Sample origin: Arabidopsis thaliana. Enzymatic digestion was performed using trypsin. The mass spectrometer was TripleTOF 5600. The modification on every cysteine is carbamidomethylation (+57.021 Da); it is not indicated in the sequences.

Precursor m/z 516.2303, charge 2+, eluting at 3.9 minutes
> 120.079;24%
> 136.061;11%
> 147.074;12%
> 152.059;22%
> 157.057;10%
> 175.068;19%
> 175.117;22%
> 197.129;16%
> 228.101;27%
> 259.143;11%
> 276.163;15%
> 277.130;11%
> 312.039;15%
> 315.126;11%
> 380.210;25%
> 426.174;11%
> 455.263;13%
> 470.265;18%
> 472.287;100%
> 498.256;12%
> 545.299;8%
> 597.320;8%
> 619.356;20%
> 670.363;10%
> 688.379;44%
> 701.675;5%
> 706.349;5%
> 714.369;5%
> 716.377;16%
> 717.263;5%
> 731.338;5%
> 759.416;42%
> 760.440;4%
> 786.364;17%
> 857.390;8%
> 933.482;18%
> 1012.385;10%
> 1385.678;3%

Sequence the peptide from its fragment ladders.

The precursor's neutral mass is 1030.446 Da, given m/z 516.2303 and charge 2+.

y series, C-terminal end first, starting from the mass of water plus a proton (19.018):
y1 175.117: +156.099 = R
y2 276.163: +101.046 = T
y4 472.287: +196.124 = possibly P + V
y5 619.356: +147.069 = F
y6 786.364: +167.008 = S(+79.97)
y7 857.390: +71.026 = A
From the final y ion to the full peptide (MH+): 174.06 = possibly S + S

Combined: [174.06]AS[+79.9663]F[196.124]TR. These steps give only the mass of each gap.

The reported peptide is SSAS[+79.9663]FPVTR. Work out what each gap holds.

- SS: calculated 174.064, observed 174.06
- PV: calculated 196.121, observed 196.124
The peptide's calculated mass is 1030.448 Da.

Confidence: 99%
Ion assignments: 120.079 = imm. F | 147.074 = a2 | 175.068 = b2 | 175.117 = y1 | 197.129 = int. PV | 228.101 = b3-H2O | 259.143 = y2-NH3 | 276.163 = y2 | 315.126 = b4-H3PO4 | 380.210 = y7-H3PO4 2+ | 455.263 = y4-NH3 | 472.287 = y4 | 619.356 = y5 | 688.379 = y6-H3PO4 | 759.416 = y7-H3PO4 | 786.364 = y6 | 857.390 = y7